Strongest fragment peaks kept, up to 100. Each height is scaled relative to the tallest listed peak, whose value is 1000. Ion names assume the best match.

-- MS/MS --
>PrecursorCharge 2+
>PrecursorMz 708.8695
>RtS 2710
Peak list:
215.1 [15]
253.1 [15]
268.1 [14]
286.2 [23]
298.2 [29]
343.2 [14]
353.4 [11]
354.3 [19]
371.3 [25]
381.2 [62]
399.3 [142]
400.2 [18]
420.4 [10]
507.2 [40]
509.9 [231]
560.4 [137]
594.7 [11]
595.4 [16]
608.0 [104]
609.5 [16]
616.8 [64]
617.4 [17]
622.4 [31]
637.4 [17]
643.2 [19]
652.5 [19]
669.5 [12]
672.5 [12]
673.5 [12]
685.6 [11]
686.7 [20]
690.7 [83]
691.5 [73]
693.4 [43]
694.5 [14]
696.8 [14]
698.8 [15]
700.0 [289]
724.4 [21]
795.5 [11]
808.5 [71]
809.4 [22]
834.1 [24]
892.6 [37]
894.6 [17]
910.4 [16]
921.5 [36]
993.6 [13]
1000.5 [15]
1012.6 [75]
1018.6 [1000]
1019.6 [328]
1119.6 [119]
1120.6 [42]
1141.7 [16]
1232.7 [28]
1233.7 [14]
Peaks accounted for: y_5 at 507.2, y_6 +D at 622.4, y_7 +A at 693.4, y_8 +D at 808.5, y_9 +I at 921.5, y_10 +P at 1018.6, y_10(2+) at 509.9, y_11 +T at 1119.6, y_11(2+) at 560.4, y_12 +L at 1232.7, y_12(2+) at 616.8, b_3 +LAL at 298.2, b_4 +T at 399.3, b_7 +PID at 724.4, b_8 +A at 795.5, y_12-18(2+) at 608.0, b_4-18 at 381.2, b_9-18 at 892.6, a_4 at 371.3, parent-18(2+) at 700.0, b_4 13C at 400.2, y_7 13C at 694.5, y_8 13C at 809.4, y_10 13C at 1019.6, y_11 13C at 1120.6, y_12 13C at 1233.7
Best match: LALTPIDADSASSR
Match confidence: high
Other candidates: -
Precursor mass error: -0.8 ppm
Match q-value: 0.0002
Protein match: Small ribosomal subunit protein eS4 (rps4e, A0A8T5BYS0)
Taxon: Haloferax volcanii
Order not fixed by the main ion series: L1-A2, S10-R14

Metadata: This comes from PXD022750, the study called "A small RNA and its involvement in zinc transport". Organism of origin: Haloferax volcanii. Sample conditions: strain: H66; genotype: wild type; material: cells; extract: cytosolic fraction; medium: Hv-Ca medium with uracil; time: exponential phase (OD650 0.6-0.74). Digestion enzyme: trypsin. Instrument used: LTQ Orbitrap Velos. Fragmentation used: CID. Fragment tolerance: 0.5 m/z.